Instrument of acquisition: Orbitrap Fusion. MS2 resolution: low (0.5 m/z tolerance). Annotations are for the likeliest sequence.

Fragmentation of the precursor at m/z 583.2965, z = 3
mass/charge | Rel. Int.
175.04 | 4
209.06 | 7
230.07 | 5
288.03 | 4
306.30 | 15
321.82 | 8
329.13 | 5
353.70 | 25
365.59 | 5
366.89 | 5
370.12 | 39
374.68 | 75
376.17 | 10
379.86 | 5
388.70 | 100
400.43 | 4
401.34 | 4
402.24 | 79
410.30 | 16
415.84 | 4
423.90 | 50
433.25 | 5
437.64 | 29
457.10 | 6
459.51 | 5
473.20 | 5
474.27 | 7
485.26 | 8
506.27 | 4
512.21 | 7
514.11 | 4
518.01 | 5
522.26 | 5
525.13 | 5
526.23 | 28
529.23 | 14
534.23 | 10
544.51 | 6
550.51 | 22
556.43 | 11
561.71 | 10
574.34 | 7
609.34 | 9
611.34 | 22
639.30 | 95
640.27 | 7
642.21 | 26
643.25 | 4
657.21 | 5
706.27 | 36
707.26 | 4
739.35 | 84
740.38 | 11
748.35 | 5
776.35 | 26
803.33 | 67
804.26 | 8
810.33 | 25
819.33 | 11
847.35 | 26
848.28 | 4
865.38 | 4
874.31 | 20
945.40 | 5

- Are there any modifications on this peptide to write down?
  Yes, specifically a TMT 6/10/11-plex tag on the N-terminus, phosphorylation on S3 and oxidation on M11.

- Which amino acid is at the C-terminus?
  Arginine (R).

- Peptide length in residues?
  Its length is 13 residues.

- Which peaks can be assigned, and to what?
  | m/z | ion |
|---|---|
| 175.04 | y1 |
| 288.03 | y2 |
| 522.26 | y4 |
| 609.34 | y5 |
| 706.27 | y6 |
| 353.70 | y6²⁺ |
| 803.33 | y7 |
| 402.24 | y7²⁺ |
| 506.27 | y9²⁺ |
| 329.13 | b1 |
| 457.10 | b2 |
| 945.40 | b6 |
| 657.21 | b10²⁺ |
| 526.23 | b3-H3PO4 |
| 639.30 | b4-H3PO4 |
| 776.35 | b5-H3PO4 |
| 388.70 | b5-H3PO4²⁺ |
| 847.35 | b6-H3PO4 |
| 437.64 | y8²⁺ or b5²⁺ |
| 561.71 | b8-NH3²⁺ or b8-H2O²⁺ |
| 874.31 | b5 or y8 |
| 550.51 | prec-H3PO4³⁺ |
| 640.27 | b4-H3PO4 isotope |
| 707.26 | y6 isotope |
| 804.26 | y7 isotope |
| 848.28 | b6-H3PO4 isotope |

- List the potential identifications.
  [+229.1629]-VQS[+79.9663]LHAPPSSM[+15.9949]IR [confident]

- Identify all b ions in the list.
  b1, b2, b6 and b10.

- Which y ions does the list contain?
  y1, y2, y4, y5, y6, y7 and y9.

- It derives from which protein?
  Rho GTPase-activating protein 32 (ARHGAP32, A7KAX9), residues 1583 to 1595.